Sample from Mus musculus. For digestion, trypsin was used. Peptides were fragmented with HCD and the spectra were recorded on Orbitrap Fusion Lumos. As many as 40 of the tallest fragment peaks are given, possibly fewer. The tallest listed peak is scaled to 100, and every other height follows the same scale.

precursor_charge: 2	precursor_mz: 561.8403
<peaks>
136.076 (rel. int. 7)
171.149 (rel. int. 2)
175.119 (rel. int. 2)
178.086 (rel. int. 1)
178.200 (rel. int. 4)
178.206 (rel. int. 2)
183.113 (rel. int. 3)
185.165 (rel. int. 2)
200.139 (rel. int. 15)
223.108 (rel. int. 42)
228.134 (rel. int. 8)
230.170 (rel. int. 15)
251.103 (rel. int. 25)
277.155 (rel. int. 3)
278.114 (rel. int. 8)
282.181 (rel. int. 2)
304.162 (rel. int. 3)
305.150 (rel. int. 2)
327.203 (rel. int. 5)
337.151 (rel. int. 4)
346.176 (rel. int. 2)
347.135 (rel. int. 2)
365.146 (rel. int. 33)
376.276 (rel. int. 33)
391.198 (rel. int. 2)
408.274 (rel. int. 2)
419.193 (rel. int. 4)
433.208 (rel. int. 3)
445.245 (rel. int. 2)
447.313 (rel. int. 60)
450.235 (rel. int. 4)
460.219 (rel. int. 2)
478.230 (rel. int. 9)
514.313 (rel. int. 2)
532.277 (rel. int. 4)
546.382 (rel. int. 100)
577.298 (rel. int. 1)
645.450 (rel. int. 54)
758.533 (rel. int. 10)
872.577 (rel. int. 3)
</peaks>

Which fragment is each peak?
  136.076 immonium Y
  200.139 NL-CO internal
  223.108 a2
  228.134 NL internal
  230.170 cleaved tag
  251.103 b2
  278.114 YN internal
  327.203 NLV internal
  337.151 a3
  347.135 b3-H2O
  365.146 b3
  376.276 y1
  391.198 YNL internal
  447.313 y2
  450.235 a4
  460.219 b4-H2O
  478.230 b4
  546.382 y3
  577.298 b5
  645.450 y4
  758.533 y5
  872.577 y6

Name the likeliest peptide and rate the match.
SYNLVVAK[TMT6plex] (99%)

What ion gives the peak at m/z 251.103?
The signal at m/z 251.103 is annotated b2: the first 2 residues (SY), charge 1+.

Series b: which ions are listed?
b2, b3, b4 and b5.